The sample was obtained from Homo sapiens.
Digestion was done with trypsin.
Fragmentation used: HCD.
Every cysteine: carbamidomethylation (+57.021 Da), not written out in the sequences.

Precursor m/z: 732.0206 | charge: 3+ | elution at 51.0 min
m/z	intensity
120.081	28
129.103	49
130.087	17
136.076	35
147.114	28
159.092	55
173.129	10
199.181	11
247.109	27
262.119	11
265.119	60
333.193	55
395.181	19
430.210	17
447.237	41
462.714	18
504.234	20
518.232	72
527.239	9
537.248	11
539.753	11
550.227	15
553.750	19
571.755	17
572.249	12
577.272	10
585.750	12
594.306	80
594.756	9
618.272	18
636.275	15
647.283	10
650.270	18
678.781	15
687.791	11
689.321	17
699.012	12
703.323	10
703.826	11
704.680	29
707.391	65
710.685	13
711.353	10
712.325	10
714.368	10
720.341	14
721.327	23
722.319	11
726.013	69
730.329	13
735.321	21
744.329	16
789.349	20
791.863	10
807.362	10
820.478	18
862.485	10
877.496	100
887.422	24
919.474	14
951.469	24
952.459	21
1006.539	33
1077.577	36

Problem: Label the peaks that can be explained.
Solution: [(147.114, "y1"), (333.193, "y2"), (447.237, "y3"), (594.306, "y4"), (707.391, "y5"), (820.478, "y6"), (877.496, "y7"), (1006.539, "y8"), (1077.577, "y9"), (887.422, "y14++"), (951.469, "y15++"), (807.362, "b6"), (594.756, "b9++"), (687.791, "b11++"), (744.329, "b12++"), (129.103, "y1-H2O"), (130.087, "y1-NH3"), (430.210, "y3-NH3"), (919.474, "y15-CH4SO++"), (518.232, "b4-H2O"), (789.349, "b6-H2O"), (395.181, "b6-H2O++"), (550.227, "b8-H2O++"), (585.750, "b9-H2O++"), (650.270, "b10-H2O++"), (678.781, "b11-H2O++"), (735.321, "b12-H2O++"), (791.863, "b13-H2O++"), (265.119, "a2"), (710.685, "prec-CH4SO+++"), (726.013, "prec-H2O+++"), (262.119, "internal-FN"), (120.081, "imm. F"), (136.076, "imm. Y"), (159.092, "imm. W")]

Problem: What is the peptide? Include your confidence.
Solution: EYKDRDYM[+15.9949]AEGLIFNWK
Reliability: confident

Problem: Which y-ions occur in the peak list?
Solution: y1, y2, y3, y4, y5, y6, y7, y8, y9, y14 and y15.

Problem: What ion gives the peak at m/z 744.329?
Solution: At m/z 744.329: b12++, corresponding to the first 12 residues (EYKDRDYMAEGL), charge 2+.

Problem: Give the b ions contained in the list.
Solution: b6, b9, b11 and b12.